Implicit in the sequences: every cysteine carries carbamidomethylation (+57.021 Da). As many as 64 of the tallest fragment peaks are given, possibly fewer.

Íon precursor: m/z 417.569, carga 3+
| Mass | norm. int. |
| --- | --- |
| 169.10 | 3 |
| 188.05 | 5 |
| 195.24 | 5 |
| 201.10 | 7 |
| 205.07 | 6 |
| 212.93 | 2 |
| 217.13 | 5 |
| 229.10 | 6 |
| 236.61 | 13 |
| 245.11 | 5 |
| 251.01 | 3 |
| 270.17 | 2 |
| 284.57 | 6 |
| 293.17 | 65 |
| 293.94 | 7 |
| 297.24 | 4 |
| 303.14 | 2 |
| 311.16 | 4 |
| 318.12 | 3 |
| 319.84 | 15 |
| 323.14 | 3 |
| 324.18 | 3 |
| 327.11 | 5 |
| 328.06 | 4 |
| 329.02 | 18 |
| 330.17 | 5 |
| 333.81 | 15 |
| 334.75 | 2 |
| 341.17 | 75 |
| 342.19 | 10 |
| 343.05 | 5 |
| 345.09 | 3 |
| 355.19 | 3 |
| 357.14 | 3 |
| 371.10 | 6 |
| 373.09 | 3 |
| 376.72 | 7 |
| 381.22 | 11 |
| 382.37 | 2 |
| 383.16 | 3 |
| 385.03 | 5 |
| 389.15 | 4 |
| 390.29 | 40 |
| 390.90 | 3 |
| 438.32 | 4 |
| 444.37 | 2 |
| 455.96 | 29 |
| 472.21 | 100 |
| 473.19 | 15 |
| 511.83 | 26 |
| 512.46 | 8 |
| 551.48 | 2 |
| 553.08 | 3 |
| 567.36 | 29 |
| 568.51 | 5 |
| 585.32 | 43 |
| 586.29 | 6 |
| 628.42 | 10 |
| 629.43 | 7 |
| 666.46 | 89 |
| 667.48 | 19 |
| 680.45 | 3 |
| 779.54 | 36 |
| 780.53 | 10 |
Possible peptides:
* DLKPLVLMGHQ (confidence 99%)
Modifications: none
Formula: C56H95N15O15S
Bonds covered: 6 of 10
Species: Schizosaccharomyces pombe
Assigned peaks:
ion	m/z
a2	201.10
b2	229.10
y4^2+	236.61
y5^2+	293.17
y3-H2O	323.14
b6^2+	333.81
y3	341.17
b3	357.14
b7-H2O^2+	381.22
b7^2+	390.29
b8^2+	455.96
y4	472.21
y4 13C	473.19
y9^2+	511.83
b5	567.36
y5	585.32
y5 13C	586.29
b6	666.46
b6 13C	667.48
b7	779.54
b7 13C	780.53

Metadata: The material is from Schizosaccharomyces pombe OY26. Experimental condition: strain: oy26; material: whole cell lysate; extract: in-gel digest with AspN. Peptides were generated by digestion with Asp-N. Instrument: LTQ Orbitrap Elite (fragmentation by CID). The fragment scans are low resolution (about ±0.5 m/z).